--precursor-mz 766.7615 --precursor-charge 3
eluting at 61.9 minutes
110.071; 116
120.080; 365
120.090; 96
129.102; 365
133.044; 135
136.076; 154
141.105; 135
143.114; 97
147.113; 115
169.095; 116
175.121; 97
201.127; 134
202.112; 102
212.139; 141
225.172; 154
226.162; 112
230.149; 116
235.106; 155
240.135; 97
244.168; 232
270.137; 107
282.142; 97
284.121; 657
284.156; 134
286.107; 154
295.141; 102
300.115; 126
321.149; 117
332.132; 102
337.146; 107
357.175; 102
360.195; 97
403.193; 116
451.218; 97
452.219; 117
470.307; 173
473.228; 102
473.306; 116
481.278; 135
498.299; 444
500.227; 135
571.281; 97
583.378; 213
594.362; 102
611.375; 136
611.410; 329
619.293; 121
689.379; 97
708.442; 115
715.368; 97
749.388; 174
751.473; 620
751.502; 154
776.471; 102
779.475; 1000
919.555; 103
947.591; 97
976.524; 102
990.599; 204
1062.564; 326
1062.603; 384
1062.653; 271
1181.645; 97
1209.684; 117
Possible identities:
1. RIVELPAPADFLSLSSETKPK (very strong, 99%)
Calculated mass: 2297.2631 Da
Precursor mass error: -0.2 ppm
Intensity explained: 44%
Backbone bonds with an ion: 11 of 20
Protein: Enhancer of mRNA-decapping protein 4 (Edc4, G5E896)
Location: 571-591
Protein's organism: Mus musculus
Observed mass: 2297.263 Da
Explained peaks:
ion	m/z
imm F	120.080
y1-H2O	129.102
y1	147.113
int. APA	240.135
y2	244.168
int. PAD	284.121
a4	470.307
y4	473.306
b4-NH3	481.278
b4	498.299
b5-NH3	594.362
b5	611.375
y6	689.379
b6	708.442
b7	779.475
y9	976.524
y20-H2O^2+	1062.564
b10	1062.603
b11	1209.684

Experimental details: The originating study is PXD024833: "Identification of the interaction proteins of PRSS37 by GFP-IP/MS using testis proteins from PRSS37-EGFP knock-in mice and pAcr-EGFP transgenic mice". Derived from Mus musculus. Conditions of this sample: material: testis; genotype: PRSS37-EGFP knock-in heterozygous; extract: anti-GFP immunoprecipitation. The protease here was trypsin. MS instrument: TripleTOF 5600.